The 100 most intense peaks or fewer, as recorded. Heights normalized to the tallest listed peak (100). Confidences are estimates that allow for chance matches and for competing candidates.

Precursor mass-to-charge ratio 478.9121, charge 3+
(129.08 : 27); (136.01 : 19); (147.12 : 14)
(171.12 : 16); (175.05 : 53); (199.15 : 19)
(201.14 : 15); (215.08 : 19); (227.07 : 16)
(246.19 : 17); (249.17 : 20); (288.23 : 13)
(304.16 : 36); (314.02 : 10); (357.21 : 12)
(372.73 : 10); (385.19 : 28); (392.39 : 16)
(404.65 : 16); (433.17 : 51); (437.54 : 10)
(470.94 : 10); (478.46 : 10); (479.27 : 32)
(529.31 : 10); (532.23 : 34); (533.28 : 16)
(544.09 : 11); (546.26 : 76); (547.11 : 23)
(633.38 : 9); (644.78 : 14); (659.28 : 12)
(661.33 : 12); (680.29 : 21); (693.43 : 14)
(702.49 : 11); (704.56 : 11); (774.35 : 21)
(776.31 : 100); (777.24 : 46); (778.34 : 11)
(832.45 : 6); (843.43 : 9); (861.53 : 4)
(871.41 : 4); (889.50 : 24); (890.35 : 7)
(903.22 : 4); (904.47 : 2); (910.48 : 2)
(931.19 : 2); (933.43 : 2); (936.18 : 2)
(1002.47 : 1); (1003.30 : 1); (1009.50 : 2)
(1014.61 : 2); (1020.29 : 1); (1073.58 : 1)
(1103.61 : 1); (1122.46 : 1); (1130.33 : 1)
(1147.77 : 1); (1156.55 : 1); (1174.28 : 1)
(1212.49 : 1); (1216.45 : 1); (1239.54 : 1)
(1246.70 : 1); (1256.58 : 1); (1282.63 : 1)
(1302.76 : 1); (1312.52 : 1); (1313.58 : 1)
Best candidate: REVFEDILEER (confidence 99%)
Precursor mass error: -0.4 ppm
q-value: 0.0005
Measured neutral mass: 1433.714 Da
Peaks accounted for: 129.08 a1, 175.05 y1, 304.16 y2, 357.21 a3, 385.19 b3, 433.17 y3, 529.31 y4-NH3, 532.23 b4, 533.28 b4 isotope, 546.26 y4, 547.11 y4 isotope, 659.28 y5, 661.33 b5, 774.35 y6, 776.31 b6, 777.24 b6 isotope, 871.41 b7-H2O, 889.50 b7, 890.35 b7 isotope, 903.22 y7, 1002.47 b8

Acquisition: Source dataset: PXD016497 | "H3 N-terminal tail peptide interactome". organism=Xenopus laevis. Sample details: material: egg extract; extract: biotinylated H3.3 N-terminal tail peptide pull-down, streptavidin beads. The digestion used trypsin. The instrument in this experiment was Orbitrap Fusion; ions were fragmented by HCD. Fragments were measured at unit resolution, so match them within 0.5 m/z.